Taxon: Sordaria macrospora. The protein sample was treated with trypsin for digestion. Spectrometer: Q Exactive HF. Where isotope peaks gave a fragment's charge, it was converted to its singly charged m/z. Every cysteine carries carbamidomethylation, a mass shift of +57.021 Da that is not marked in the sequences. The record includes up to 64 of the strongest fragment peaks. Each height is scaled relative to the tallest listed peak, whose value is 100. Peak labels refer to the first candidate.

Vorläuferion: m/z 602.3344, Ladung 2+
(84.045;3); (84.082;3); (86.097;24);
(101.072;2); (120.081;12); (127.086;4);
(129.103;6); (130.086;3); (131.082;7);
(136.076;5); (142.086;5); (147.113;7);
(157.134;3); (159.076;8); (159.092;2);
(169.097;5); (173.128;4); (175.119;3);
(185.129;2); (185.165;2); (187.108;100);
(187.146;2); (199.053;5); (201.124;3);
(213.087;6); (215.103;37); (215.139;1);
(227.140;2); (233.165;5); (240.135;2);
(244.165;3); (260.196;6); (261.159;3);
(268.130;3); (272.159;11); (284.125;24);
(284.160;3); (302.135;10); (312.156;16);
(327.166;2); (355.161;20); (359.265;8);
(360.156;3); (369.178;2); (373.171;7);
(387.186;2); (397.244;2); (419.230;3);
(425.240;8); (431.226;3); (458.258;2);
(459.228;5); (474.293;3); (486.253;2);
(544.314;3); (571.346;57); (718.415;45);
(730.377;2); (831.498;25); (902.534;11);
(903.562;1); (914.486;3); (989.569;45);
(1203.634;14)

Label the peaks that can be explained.
immonium K-NH3 (84.08) | immonium L/I (86.10) | immonium F (120.08) | y1-H2O+ (129.10) | y1-NH3+ (130.09) | internal SA-CO (131.08) | y1+ (147.11) | internal AL-CO (157.13) | internal SA (159.08) | internal AL (185.13) | a2+ (187.11) | internal PD (213.09) | b2+ (215.10) | internal LF-CO (233.17) | y2+ (260.20) | internal LF (261.16) | internal SAL (272.16) | b3-H2O+ (284.13) | b3+ (302.14) | internal PDV (312.16) | b4-H2O+ (355.16) | y3+ (359.27) | internal FPD (360.16) | b4+ (373.17) | internal SALF (419.23) | internal PDVL (425.24) | a5+ (458.26) | y4+ (474.29) | b5+ (486.25) | y5+ (571.35) | y6+ (718.42) | b7+ (730.38) | y7+ (831.50) | y8+ (902.53) | y9+ (989.57)

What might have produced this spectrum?
DVSALFPDVLK 99%

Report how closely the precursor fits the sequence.
Theory gives m/z 602.3346; the error is then -0.4 ppm.